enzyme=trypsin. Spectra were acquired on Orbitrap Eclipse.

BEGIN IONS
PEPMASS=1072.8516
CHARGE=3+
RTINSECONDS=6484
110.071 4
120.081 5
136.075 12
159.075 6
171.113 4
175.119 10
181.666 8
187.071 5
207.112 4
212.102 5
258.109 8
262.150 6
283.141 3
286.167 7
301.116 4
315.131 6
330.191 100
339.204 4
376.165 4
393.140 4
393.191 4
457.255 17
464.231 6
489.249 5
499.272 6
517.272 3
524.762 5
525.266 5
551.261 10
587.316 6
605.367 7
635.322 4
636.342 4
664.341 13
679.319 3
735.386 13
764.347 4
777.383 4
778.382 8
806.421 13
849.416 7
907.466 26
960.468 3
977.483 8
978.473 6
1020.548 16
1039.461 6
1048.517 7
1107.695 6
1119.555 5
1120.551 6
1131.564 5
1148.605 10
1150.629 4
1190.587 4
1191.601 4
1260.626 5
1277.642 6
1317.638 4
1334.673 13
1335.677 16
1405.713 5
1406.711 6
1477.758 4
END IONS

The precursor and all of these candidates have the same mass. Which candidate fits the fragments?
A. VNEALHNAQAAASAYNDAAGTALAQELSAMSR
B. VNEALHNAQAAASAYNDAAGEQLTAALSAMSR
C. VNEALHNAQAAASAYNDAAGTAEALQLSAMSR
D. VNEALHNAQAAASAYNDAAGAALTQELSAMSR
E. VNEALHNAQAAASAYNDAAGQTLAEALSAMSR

B

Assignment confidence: 0.99
Peak assignments:
immonium H	110.071
immonium Y	136.075
internal-AS	159.075
y1+	175.119
internal-DA	187.071
internal-EQ	258.109
y2+	262.150
internal-NDA	301.116
internal-NEA	315.131
y3-NH3+	376.165
internal-YND	393.140
y3+	393.191
y4+	464.231
b9++	489.249
b10++	524.762
b10++ isotope	525.266
y5+	551.261
a6+	636.342
b6+	664.341
y7+	735.386
b7+	778.382
y8+	806.421
b8+	849.416
y9+	907.466
b9-NH3+	960.468
b9+	977.483
y10+	1020.548
b10+	1048.517
b11+	1119.555
y23++	1120.551
y11-NH3+	1131.564
y11+	1148.605
b12+	1190.587
y12-NH3+	1260.626
b13+	1277.642
y13-NH3+	1317.638
y13+	1334.673
y13+ isotope	1335.677
y14+	1405.713
y14+ isotope	1406.711